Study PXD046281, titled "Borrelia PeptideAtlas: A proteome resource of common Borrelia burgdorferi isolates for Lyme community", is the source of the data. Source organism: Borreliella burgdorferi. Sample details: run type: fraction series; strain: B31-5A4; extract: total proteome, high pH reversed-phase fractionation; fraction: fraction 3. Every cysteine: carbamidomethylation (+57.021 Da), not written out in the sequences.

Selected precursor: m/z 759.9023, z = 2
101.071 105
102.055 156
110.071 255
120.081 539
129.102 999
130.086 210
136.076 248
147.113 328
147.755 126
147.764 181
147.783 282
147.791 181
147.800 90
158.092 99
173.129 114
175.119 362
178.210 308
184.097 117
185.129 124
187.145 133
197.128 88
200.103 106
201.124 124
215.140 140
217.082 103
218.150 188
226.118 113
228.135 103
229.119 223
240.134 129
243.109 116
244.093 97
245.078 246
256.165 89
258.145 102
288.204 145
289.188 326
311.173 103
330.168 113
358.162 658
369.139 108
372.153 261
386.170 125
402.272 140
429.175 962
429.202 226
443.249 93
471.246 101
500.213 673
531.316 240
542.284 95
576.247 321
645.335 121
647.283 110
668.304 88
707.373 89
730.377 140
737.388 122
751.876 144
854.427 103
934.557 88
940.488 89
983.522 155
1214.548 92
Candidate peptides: not identified
Neutral mass: 1517.790 Da